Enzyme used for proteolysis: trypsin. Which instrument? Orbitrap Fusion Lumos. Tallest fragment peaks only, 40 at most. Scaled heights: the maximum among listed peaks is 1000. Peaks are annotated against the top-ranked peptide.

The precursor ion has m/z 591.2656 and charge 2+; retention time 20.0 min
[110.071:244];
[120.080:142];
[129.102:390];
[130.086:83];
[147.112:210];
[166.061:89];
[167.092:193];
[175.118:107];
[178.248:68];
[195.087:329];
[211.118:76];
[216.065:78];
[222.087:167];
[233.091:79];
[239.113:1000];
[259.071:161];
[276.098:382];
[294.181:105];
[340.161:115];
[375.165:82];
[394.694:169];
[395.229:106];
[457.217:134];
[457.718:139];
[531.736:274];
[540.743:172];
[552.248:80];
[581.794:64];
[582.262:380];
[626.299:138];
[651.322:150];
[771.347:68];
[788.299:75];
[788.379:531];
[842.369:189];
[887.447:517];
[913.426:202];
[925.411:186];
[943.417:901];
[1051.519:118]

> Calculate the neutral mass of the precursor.
Using (m/z − 1.00728) × 2, the mass is 1180.517 Da.

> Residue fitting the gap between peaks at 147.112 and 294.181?
Peak-to-peak difference 147.069; matches phenylalanine (F), residue mass 147.068.

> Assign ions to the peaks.
b2: 239.113
y8: 943.417
y1-H2O: 129.102
precursor-H2O^2: 582.262
y9-H2O^2: 531.736
imm(H): 110.071
y1: 147.112
y7: 842.369
y8-H2O: 925.411
y9^2: 540.743
imm(F): 120.080
y5: 626.299
b3: 340.161
y3: 395.229
y2: 294.181
y1-NH3: 130.086
a2: 211.118

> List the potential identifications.
THTTDC(+57.02)ATFK
Probability: 99%

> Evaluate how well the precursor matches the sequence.
The m/z calculates to 591.2664, so the error is -1.4 ppm.

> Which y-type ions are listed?
y1, y2, y3, y5, y7, y8 and y9.